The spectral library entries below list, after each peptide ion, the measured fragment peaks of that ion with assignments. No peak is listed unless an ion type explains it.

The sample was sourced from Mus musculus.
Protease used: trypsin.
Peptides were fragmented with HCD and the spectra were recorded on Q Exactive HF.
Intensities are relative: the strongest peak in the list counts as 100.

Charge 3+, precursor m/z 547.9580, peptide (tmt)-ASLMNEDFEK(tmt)
    m/z 102.0553 intensiteit 22 <Imm-E>
    m/z 104.0532 intensiteit 34 <Imm-M>
    m/z 120.0810 intensiteit 94 <Imm-F>
    m/z 216.0978 intensiteit 5 <internal NE-CO>
    m/z 226.0820 intensiteit 9 <internal NE-H2O>
    m/z 227.0661 intensiteit 7 <internal ED-H2O>
    m/z 230.1701 intensiteit 79 <cleaved tag>
    m/z 244.0927 intensiteit 9 <internal NE>
    m/z 245.0767 intensiteit 4 <internal ED>
    m/z 246.0904 intensiteit 3 <internal MN>
    m/z 273.2122 intensiteit 6 <a1>
    m/z 301.2071 intensiteit 18 <b1>
    m/z 359.1194 intensiteit 3 <internal NED>
    m/z 360.2440 intensiteit 7 <a2>
    m/z 370.2286 intensiteit 6 <b2-H2O>
    m/z 376.2755 intensiteit 97 <y1>
    m/z 388.2391 intensiteit 66 <b2>
    m/z 473.3284 intensiteit 34 <a3>
    m/z 483.3126 intensiteit 11 <b3-H2O>
    m/z 487.3075 intensiteit 21 <y2-H2O>
    m/z 501.3232 intensiteit 100 <b3>
    m/z 505.3181 intensiteit 71 <y2>
    m/z 604.3687 intensiteit 9 <a4>
    m/z 632.3636 intensiteit 51 <b4>
    m/z 652.3867 intensiteit 33 <y3>
    m/z 718.4119 intensiteit 5 <a5>
    m/z 746.4067 intensiteit 28 <b5>
    m/z 767.4135 intensiteit 16 <y4>
    m/z 875.4475 intensiteit 4 <b6>
    m/z 878.4456 intensiteit 3 <y5-H2O>
    m/z 896.4559 intensiteit 3 <y5>
    m/z 973.4484 intensiteit 8 <b7-NH3>
    m/z 990.4756 intensiteit 18 <b7>
Confidence: very high